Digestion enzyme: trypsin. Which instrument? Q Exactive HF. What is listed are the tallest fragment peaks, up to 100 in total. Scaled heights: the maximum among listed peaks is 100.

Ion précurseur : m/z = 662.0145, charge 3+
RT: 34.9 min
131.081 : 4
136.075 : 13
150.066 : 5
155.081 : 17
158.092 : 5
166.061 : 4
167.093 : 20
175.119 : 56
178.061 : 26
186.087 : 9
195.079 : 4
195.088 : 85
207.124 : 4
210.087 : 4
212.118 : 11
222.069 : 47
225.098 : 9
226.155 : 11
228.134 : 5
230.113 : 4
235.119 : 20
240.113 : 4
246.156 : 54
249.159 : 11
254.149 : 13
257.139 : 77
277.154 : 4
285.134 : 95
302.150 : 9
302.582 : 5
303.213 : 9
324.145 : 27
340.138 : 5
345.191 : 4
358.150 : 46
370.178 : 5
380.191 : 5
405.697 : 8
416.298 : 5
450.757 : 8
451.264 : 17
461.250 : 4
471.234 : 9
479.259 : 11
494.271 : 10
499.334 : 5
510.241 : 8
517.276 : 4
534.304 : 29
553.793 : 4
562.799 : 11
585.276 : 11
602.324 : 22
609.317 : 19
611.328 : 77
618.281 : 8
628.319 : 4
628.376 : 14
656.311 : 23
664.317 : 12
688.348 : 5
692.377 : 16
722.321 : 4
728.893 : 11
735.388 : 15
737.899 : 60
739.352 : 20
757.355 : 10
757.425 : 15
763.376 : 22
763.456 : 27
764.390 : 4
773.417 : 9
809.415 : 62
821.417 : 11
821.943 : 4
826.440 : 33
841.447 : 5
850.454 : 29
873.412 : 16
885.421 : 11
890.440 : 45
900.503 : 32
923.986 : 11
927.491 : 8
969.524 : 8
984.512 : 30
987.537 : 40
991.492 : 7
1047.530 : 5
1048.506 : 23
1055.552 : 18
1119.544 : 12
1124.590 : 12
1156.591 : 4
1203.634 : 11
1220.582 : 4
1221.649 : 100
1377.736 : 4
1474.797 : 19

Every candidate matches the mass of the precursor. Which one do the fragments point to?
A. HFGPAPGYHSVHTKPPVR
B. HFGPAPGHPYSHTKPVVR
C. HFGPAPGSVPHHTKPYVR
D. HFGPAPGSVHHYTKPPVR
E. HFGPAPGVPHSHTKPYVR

Candidate E: HFGPAPGVPHSHTKPYVR.

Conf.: secure
Fragment matches:
y1+ 175.119
y4+ 534.304
y7+ 900.503
y7++ 450.757
y8+ 987.537
y8++ 494.271
y9+ 1124.590
y9++ 562.799
y10+ 1221.649
y10++ 611.328
y12+ 1377.736
y13+ 1474.797
y13++ 737.899
y14++ 773.417
y15++ 821.943
y16++ 850.454
y17++ 923.986
b2+ 285.134
b5+ 510.241
b7+ 664.317
y1-NH3+ 158.092
y4-NH3+ 517.276
y8-H2O+ 969.524
y9-H2O++ 553.793
y10-H2O+ 1203.634
y10-H2O++ 602.324
y13-H2O++ 728.893
y16-H2O++ 841.447
b3-H2O+ 324.145
a2+ 257.139
internal GP 155.081
internal PH-CO 207.124
internal HS 225.098
internal KP 226.155
internal PH 235.119
internal PGV 254.149
internal FGP 302.150
internal PHSHTK 688.348
imm Y 136.075